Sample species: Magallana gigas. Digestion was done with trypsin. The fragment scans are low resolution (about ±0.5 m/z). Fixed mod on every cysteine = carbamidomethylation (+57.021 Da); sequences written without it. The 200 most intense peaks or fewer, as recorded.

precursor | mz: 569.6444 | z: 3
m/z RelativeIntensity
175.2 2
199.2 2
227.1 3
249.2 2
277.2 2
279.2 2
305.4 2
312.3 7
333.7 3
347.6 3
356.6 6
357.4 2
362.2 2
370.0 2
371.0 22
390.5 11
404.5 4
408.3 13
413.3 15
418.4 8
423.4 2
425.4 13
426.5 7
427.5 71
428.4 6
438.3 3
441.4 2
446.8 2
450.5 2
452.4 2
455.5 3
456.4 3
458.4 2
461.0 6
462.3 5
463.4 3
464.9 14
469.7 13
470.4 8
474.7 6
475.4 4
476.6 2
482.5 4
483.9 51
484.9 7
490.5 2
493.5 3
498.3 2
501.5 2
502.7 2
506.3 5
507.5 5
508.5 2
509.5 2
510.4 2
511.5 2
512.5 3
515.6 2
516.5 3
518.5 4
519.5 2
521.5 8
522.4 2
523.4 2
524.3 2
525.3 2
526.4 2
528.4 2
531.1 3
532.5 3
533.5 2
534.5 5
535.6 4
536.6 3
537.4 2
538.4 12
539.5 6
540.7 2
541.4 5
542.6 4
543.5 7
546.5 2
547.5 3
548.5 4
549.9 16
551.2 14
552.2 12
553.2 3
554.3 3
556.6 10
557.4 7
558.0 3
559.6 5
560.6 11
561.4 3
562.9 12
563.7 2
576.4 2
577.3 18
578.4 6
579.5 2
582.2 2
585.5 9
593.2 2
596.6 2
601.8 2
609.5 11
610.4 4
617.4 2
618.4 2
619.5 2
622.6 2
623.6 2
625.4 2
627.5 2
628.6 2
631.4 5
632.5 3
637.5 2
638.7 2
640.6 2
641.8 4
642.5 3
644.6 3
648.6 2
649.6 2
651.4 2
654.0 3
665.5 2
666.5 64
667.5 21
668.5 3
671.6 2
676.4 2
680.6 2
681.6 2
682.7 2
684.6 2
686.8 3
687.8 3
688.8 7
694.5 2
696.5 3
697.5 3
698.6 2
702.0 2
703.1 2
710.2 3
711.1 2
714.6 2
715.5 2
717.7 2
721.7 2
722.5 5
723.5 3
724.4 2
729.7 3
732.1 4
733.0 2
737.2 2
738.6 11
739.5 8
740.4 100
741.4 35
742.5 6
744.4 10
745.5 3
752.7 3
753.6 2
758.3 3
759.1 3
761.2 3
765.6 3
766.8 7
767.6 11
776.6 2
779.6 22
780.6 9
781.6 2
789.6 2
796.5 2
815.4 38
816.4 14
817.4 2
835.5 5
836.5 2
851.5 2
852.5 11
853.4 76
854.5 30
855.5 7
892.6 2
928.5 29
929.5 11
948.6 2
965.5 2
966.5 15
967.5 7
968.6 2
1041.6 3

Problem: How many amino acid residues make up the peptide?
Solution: 15 residues.

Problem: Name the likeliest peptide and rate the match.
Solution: RDEDDIAILGALLHR
ID confidence: 99%

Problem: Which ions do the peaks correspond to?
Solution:
y1: 175.2
y2: 312.3
y3: 425.4
y4: 538.4
y5: 609.5
y6: 666.5
y7: 779.6
y7++: 390.5
b5: 631.4
b6: 744.4
b7: 815.4
b8: 928.5
b8++: 464.9
b9: 1041.6
b10++: 549.9
b11++: 585.5
b7++ or y3-NH3: 408.3
y5 isotope: 610.4
y6 isotope: 667.5
b6 isotope: 745.5
y7 isotope: 780.6
b7 isotope: 816.4
b8 isotope: 929.5